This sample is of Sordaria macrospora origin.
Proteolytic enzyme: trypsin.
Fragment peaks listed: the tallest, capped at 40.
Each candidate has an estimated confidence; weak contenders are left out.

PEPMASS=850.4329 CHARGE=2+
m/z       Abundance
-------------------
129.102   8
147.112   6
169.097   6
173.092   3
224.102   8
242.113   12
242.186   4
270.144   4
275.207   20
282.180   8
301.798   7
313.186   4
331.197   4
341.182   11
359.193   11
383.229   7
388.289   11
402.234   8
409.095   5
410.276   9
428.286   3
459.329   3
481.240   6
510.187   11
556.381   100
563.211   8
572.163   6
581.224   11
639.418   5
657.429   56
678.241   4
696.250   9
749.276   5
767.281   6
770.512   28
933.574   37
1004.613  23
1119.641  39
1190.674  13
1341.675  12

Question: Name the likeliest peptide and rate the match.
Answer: {"ATSVC[+47.9847]ADAYLTPAIKK": "90%"}

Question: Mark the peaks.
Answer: 147.11 [y1], 275.21 [y2], 388.29 [y3], 459.33 [y4], 556.38 [y5], 657.43 [y6], 770.51 [y7], 933.57 [y8], 1004.61 [y9], 1119.64 [y10], 1190.67 [y11], 1341.68 [y12], 173.09 [b2], 359.19 [b4], 510.19 [b5], 581.22 [b6], 696.25 [b7], 767.28 [b8], 129.10 [y1-H2O], 639.42 [y6-H2O], 242.11 [b3-H2O], 341.18 [b4-H2O], 563.21 [b6-H2O], 678.24 [b7-H2O], 749.28 [b8-H2O], 331.20 [a4], 169.10 [internal-PA], 242.19 [internal-IK], 270.14 [internal-TPA], 282.18 [internal-PAI], 383.23 [internal-LTPA], 410.28 [internal-PAIK]

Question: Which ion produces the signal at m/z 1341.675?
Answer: m/z 1341.675 is identified as y12, representing the last 12 residues (CADAYLTPAIKK), charge 1+.

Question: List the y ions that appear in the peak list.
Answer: y1, y2, y3, y4, y5, y6, y7, y8, y9, y10, y11 and y12.

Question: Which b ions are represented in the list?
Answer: b2, b4, b5, b6, b7 and b8.

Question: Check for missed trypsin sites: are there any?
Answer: 1 altogether: after K15.